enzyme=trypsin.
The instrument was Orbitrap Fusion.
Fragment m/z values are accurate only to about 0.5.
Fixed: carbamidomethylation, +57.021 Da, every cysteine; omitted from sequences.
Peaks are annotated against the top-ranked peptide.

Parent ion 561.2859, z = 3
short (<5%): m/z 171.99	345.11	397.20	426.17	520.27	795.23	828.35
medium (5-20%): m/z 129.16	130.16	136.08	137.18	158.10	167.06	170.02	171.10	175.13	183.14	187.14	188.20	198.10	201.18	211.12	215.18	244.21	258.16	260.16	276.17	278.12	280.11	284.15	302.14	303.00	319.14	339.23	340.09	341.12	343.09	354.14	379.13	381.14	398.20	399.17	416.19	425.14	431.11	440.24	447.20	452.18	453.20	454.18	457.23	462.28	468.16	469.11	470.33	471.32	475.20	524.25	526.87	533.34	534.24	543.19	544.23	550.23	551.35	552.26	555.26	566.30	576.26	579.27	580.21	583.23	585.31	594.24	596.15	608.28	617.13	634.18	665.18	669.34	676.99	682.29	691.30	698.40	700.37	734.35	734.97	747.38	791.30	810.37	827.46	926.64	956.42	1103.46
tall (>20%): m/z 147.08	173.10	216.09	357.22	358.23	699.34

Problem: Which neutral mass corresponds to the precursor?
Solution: The neutral mass is 1680.836 Da, from (m/z − 1.00728) × 3.

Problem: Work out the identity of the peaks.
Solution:
- y3, 357.22
- a2, 173.10
- y3 13C, 358.23
- y1, 147.08
- y6, 699.34
- y2, 260.16
- y4, 470.33
- b5, 579.27
- y5, 585.31
- y1-18, 129.16
- b2, 201.18
- b2-18, 183.14
- imm. Y, 136.08
- y7-17, 810.37
- y8, 956.42
- b3-18, 284.15
- b4-18, 398.20
- y7, 827.46
- y6 13C, 700.37
- b4, 416.19
- y3-18, 339.23
- y9, 1103.46
- b3, 302.14
- b5 13C, 580.21
- y7 13C, 828.35

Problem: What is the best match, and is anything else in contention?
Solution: SLTNYFEQNDIPLK, near certain

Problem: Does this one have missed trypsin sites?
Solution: None.

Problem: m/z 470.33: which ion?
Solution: m/z 470.33 is y4: the last 4 residues (IPLK), charge 1+.

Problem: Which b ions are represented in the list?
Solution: b2, b3, b4 and b5.

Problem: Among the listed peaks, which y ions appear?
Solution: y1, y2, y3, y4, y5, y6, y7, y8 and y9.